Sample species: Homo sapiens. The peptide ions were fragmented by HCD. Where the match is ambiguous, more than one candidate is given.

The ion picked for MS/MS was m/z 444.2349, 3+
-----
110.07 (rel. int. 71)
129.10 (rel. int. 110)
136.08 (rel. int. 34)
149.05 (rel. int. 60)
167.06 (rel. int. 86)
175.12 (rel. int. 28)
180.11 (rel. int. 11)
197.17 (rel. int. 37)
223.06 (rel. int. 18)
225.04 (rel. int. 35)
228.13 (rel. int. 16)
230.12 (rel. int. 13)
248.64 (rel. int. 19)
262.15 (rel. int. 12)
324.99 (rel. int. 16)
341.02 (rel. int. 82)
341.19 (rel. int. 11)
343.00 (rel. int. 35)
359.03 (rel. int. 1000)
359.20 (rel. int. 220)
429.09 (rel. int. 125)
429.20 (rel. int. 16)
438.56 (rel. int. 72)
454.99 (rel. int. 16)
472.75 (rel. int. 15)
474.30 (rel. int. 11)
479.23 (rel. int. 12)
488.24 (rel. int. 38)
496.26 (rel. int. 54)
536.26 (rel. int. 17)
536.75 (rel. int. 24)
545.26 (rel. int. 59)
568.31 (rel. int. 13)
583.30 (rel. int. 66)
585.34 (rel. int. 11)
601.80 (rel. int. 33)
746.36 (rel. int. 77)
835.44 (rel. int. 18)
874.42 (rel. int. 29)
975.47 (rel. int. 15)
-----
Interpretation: KINTQYSHPSR, high, 99%
Formula: C57H91N19O18
Calculated mass: 1329.6789 Da
Precursor error: +2.9 ppm
Explained intensity: 36%
Bonds covered: 10 of 10
Observed mass: 1329.683 Da
Interpreted peaks:
* 359.20 = y3
* 746.36 = y6
* 438.56 = prec-NH3^3
* 110.07 = Imm-H
* 583.30 = y5
* 545.26 = y9^2
* 496.26 = y4
* 488.24 = y8^2
* 136.08 = Imm-Y
* 601.80 = y10^2
* 874.42 = y7
* 175.12 = y1
* 536.75 = y9-NH3^2
* 248.64 = y4^2
* 835.44 = b7
* 536.26 = y9-H2O^2
* 429.20 = y7-NH3^2
* 975.47 = y8
* 568.31 = b5-NH3
* 262.15 = y2
* 180.11 = y3^2
* 585.34 = b5
* 341.19 = y3-H2O